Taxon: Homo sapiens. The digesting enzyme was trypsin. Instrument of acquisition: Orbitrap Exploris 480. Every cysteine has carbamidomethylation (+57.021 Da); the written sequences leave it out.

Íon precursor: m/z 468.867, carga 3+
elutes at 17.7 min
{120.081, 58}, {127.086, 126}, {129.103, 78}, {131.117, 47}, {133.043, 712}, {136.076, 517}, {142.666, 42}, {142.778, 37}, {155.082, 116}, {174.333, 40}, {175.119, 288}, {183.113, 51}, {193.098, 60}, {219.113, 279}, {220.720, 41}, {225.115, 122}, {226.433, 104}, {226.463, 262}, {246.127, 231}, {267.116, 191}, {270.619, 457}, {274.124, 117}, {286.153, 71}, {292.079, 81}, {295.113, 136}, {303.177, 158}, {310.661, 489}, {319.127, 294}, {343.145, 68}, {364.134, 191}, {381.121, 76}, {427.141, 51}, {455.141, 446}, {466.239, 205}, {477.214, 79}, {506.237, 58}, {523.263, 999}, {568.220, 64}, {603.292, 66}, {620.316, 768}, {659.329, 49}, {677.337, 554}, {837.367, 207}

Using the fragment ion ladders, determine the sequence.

The neutral mass calculated from the precursor m/z 468.867 and charge 3+ is 1403.579 Da.

Beginning at water plus a proton (19.018), read the y ions from the C-terminus:
y1 175.119: +156.101 = R
y2 303.177: +128.058 = Q
y3 466.239: +163.062 = Y
y4 523.263: +57.024 = G
y5 620.316: +97.053 = P
y6 677.337: +57.021 = G
y7 837.367: +160.030 = C(+57.02)
The gap from the last y ion to the whole peptide (MH+) is 567.22, which corresponds to a gap, left open

b series, N-terminal end first, starting from the mass of a proton (1.007):
b2 295.113: +294.106 = a gap that fits F + M(+15.99), or M + Y (order open)
b3 455.141: +160.028 = C(+57.02)
b4 568.220: +113.079 = L/I

Result: {294.106}CLCGPGYQR, incomplete where a mass is shown. Read L as L or I.

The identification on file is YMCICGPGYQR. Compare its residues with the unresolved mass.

294.106: YM, 294.104 by calculation
The peptide's calculated mass is 1403.578 Da.

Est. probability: 99%
What each peak is:
- y1, 175.119
- y2, 303.177
- y3, 466.239
- y4, 523.263
- y5, 620.316
- y5^2, 310.661
- y6, 677.337
- y7, 837.367
- b2, 295.113
- b3, 455.141
- b4, 568.220
- y2-NH3, 286.153
- y4-NH3, 506.237
- y5-NH3, 603.292
- a2, 267.116
- internal-GP-CO, 127.086
- internal-GP, 155.082
- internal-CI-CO, 246.127
- internal-CI, 274.124
- internal-MC, 292.079
- imm. C(cam), 133.043
- imm. Y, 136.076